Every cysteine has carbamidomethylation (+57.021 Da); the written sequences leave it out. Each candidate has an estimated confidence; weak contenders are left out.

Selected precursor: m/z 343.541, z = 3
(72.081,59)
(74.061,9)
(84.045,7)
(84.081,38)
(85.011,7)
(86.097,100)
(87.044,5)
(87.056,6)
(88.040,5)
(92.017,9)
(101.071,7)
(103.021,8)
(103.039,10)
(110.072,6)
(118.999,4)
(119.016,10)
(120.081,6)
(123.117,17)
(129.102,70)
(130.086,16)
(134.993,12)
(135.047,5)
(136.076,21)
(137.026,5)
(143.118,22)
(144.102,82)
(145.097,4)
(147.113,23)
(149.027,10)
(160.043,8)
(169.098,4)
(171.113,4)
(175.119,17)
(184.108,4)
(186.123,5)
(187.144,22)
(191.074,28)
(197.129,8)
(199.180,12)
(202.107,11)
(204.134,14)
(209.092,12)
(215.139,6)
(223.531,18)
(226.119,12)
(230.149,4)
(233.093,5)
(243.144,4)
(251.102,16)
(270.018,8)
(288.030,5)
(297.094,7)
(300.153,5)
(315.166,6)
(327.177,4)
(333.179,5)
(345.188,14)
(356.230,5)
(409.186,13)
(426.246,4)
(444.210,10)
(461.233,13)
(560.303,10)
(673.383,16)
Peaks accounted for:
y1	147.113
y1²⁺	74.061
y2	204.134
y3	333.179
y4	461.233
y5	560.303
y6	673.383
b3	356.230
y1-H2O	129.102
y1-NH3	130.086
y2-H2O	186.123
y3-H2O	315.166
y4-NH3	444.210
imm. V	72.081
imm. E-H2O	84.045
imm. K-NH3	84.081
imm. L/I	86.097
imm. N	87.056
imm. Q	101.071
Ranking:
* INKLVQEGK: almost certain
Intensity explained: 45%
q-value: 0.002
Source protein: Clustered mitochondria protein 1 (CLU1, Q03690)
Protein positions: 764-772
Measured neutral mass: 1027.601 Da
Stretches of unproven order: I1-K3

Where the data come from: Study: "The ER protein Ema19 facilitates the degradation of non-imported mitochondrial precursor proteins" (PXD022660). Species listed for the study: Chlamydomonas reinhardtii and Saccharomyces cerevisiae. Sample details: material: cell lysate; medium: full medium with 2% glucose; extract: GFP-Trap co-immunoprecipitation, on-bead tryptic digest. The digest was prepared with trypsin. The experiment used Q Exactive HF as its mass spectrometer. Peaks come from MaxQuant's processed lists, in which most multiply charged fragments are given as 1+.